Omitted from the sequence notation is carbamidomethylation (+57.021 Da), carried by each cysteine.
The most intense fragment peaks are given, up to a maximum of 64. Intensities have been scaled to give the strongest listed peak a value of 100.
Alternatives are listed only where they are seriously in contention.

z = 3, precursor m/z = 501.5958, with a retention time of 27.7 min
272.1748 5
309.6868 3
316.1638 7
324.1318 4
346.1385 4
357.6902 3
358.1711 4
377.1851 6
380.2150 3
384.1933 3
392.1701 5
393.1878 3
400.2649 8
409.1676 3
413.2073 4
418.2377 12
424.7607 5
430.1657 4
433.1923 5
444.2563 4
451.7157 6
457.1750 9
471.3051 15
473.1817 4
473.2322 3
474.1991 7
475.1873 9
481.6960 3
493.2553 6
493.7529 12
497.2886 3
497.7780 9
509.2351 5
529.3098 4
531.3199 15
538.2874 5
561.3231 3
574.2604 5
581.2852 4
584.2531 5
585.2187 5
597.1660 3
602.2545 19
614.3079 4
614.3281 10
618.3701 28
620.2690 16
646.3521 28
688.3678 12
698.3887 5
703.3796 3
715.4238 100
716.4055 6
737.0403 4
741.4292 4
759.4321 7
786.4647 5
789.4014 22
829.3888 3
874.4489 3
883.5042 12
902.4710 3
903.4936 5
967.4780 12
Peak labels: 272.17 -> y2 +PR, 400.26 -> y3 +K, 471.31 -> y4 +A, 618.37 -> y5 +F, 309.69 -> y5++, 715.42 -> y6 +P, 786.46 -> y7 +A, 883.50 -> y8 +P, 620.27 -> b5, 698.39 -> y6-NH3, 497.78 -> y9-NH3++, 474.20 -> b4-H2O, 475.19 -> b4-NH3, 602.25 -> b5-H2O, 316.16 -> int(APF), 444.26 -> int(PFAK)
Best hit: QDFTQPAPFAKPR
Probability: 0.99
Mods: none; Elemental formula: C69H103N19O19; Error: -1.5 ppm; Intensity explained: 46%; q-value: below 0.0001; From protein: DUF1353 domain-containing protein (CCNA_00218, A0A0H3C324); Location: 177-189; Observed mass: 1501.766 Da; Residues whose order the peaks leave open: Q1-Q5, P12-R13

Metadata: The sample derives from Caulobacter vibrioides NA1000. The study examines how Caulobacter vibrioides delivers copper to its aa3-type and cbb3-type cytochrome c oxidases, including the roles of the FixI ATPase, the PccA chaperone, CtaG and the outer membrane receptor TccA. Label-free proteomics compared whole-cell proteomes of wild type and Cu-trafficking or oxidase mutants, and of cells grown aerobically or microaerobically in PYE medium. Experimental condition: strain: NA1000; material: whole cells. The protein sample was treated with trypsin for digestion. Data were collected on timsTOF Pro.